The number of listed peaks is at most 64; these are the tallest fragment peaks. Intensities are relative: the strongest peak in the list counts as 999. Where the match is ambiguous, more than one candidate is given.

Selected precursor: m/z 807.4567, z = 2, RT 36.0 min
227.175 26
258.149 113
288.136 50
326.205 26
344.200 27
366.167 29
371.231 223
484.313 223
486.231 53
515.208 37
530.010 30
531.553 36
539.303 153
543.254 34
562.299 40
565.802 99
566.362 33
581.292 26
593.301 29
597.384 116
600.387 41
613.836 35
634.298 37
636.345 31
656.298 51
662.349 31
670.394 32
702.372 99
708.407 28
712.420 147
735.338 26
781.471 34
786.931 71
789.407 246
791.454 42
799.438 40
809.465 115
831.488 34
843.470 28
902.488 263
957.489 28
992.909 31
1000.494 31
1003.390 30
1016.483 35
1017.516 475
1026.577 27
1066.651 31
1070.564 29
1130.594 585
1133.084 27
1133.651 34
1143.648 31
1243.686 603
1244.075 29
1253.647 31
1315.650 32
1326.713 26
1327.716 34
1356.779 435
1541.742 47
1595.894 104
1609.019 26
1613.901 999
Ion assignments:
ion	m/z
y4	539.303
y5	702.372
y6	789.407
y7	902.488
y8	1017.516
y9	1130.594
y9++	565.802
y10	1243.686
y11	1356.779
b2	258.149
b3	371.231
b4	484.313
b6	712.420
b11	1326.713
y8-NH3	1000.494
y10-NH3++	613.836
parent	1613.901
int(LI)	227.175
b11 isotope	1327.716
Putative IDs:
- [+57.0215]-SLILLDLSYNHLR (0.60)
- other (0.40)
Observed mass: 1612.899 Da

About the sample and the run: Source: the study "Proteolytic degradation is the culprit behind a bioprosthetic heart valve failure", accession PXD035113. The sample was sourced from Homo sapiens. Enzymatic digestion was performed using trypsin. The mass spectrometer was maXis.